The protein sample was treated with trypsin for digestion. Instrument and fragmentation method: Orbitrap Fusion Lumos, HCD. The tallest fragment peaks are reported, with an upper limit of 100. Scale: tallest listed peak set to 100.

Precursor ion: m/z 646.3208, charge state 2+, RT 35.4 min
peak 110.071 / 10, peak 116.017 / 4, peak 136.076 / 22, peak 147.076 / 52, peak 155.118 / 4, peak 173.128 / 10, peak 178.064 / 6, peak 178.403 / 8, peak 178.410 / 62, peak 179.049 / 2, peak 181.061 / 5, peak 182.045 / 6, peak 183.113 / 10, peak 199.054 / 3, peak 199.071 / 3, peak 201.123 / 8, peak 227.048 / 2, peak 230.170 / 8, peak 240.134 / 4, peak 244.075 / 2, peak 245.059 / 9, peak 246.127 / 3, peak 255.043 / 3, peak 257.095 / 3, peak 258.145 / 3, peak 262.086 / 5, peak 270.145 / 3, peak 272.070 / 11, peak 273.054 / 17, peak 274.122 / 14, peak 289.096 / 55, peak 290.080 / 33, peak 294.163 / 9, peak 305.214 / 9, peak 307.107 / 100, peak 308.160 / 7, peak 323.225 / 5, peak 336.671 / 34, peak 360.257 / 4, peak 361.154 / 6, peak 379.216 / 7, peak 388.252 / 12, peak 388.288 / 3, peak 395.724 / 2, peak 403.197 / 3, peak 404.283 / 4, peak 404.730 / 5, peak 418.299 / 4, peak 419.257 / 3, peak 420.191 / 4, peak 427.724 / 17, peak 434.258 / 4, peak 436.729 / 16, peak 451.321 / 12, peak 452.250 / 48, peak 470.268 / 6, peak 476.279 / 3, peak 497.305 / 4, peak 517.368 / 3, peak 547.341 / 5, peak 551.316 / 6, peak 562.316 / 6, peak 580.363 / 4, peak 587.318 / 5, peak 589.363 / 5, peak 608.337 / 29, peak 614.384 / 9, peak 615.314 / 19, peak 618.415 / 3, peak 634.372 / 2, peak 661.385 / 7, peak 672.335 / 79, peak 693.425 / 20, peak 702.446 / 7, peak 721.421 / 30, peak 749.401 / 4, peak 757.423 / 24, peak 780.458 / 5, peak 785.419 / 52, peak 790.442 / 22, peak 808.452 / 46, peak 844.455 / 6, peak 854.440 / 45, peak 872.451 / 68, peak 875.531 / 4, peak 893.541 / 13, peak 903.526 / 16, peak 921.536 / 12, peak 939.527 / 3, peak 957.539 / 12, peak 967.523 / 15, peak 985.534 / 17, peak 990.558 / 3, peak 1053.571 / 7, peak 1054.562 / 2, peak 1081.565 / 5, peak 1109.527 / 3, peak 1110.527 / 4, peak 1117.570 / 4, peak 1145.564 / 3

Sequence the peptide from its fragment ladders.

The precursor sits at m/z 646.3208 with charge 2+, so the neutral mass is 1290.627 Da.

y series, reading in from the C-terminus, initial value water plus a proton (19.018):
y1 147.076: +128.058 = Q
y2 307.107: +160.031 = C(+57.02)
y3 420.191: +113.084 = L/I
Last y ion to whole peptide (MH+): 871.44 = a stretch of undetermined residues

b series, N-terminal residue first, counted from a proton (1.007):
b1 452.250: +451.243 = M(+15.99) with the terminal +304.21
b2 615.314: +163.064 = Y
b3 672.335: +57.021 = G
b4 785.419: +113.084 = L/I
b5 872.451: +87.032 = S
b6 985.534: +113.083 = L/I
b7 1145.564: +160.030 = C(+57.02)
Delta mass, final b ion to full peptide (MH+ minus water): 128.06 = Q

The sequence assigned to this spectrum is (+304.21)-M(+15.99)YGISLC(+57.02)Q, and its computed mass is 1290.627 Da. Note that the steps do not separate L from I.

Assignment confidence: 0.99
Identified fragments: 307.107 [y(2)], 672.335 [b(3)], 872.451 [b(5)], 289.096 [y(2)-18], 785.419 [b(4)], 147.076 [y(1)], 452.250 [b(1)], 808.452 [b(5)-64], 854.440 [b(5)-18], 290.080 [y(2)-17], 721.421 [b(4)-64], 608.337 [b(3)-64], 757.423 [a(4)], 136.076 [imm. Y], 615.314 [b(2)], 985.534 [b(6)], 967.523 [b(6)-18], 274.122 [internal-LC(+57.02)], 921.536 [b(6)-64], 957.539 [a(6)], 183.113 [internal-IS-18], 173.128 [internal-IS-28], 305.214 [whole tag], 201.123 [internal-IS], 844.455 [a(5)], 361.154 [internal-SLC(+57.02)], 551.316 [b(2)-64], 1081.565 [b(7)-64], 587.318 [a(2)], 240.134 [internal-GIS-18], 420.191 [y(3)], 1117.570 [a(7)], 1145.564 [b(7)], 246.127 [internal-LC(+57.02)-28], 258.145 [internal-GIS]